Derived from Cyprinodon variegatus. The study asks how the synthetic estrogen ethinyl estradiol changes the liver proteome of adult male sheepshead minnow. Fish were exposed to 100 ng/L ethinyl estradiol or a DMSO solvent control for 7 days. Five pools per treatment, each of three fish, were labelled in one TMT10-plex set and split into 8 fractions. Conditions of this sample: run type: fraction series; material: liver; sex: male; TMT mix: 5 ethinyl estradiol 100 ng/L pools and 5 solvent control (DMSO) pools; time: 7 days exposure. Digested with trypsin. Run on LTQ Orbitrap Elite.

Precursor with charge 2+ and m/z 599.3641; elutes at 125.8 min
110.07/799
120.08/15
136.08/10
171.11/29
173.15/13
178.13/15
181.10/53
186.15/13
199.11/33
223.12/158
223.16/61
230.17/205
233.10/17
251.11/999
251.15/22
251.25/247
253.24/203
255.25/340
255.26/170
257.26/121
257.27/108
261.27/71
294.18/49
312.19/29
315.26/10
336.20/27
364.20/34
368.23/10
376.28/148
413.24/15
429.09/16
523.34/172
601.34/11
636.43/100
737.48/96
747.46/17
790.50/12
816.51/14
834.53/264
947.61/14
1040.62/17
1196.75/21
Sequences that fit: {"[+42.0106]-AHLPTLFK[+229.1629]": "99%"}
Modifications: acetylation on the N-terminus and a TMT 6/10/11-plex tag on K8 | Formula: C55[13C]4H93N12[15N]O13 | Share of listed intensity explained: 70% | Cleavages seen: 6 of 7 | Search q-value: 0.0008 | Protein match: Cytosolic non-specific dipeptidase (A0A3Q2FMK7) | Protein positions: 2-9 | Neutral mass: 1196.714 Da
Labelled peaks:
110.07: immonium H
120.08: immonium F
171.11: PT-CO internal
181.10: PT-H2O internal
199.11: PT internal
223.12: a2
223.16: HL-CO internal
230.17: tag ion
233.10: b2-H2O
251.11: b2
251.15: HL internal
294.18: LPT-H2O internal
312.19: LPT internal
336.20: a3
364.20: b3
376.28: y1
523.34: y2
636.43: y3
737.48: y4
816.51: y5-H2O
834.53: y5
947.61: y6